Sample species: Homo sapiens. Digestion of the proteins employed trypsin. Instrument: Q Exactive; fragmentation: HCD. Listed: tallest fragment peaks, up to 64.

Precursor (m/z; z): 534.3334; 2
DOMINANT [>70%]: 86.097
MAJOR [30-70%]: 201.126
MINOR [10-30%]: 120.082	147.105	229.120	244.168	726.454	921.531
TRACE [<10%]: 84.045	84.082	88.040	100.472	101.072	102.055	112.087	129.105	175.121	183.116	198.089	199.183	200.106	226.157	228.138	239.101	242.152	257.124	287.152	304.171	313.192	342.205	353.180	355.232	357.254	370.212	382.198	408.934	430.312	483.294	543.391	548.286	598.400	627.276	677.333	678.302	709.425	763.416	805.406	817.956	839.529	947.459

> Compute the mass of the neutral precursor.
With 1.00728 as the proton mass, (m/z − 1.00728) × 2 = 1066.652 Da.

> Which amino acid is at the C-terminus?
Lysine, K.

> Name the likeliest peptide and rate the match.
DLLQQLLPK
Estimated confidence: 99%

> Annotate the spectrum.
84.045,Q-NH3 immonium
84.082,K-NH3 immonium
86.097,L/I immonium
88.040,a1
101.072,Q immonium
129.105,y1-H2O
201.126,a2
226.157,y2-H2O
229.120,b2
242.152,int. LQ
244.168,y2
257.124,int. QQ
342.205,b3
357.254,y3
370.212,int. LQQ
483.294,int. LLQQ
598.400,y5
709.425,y6-NH3
726.454,y6
839.529,y7
921.531,b8

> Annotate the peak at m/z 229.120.
At m/z 229.120: b2, corresponding to the first 2 residues (DL), charge 1+.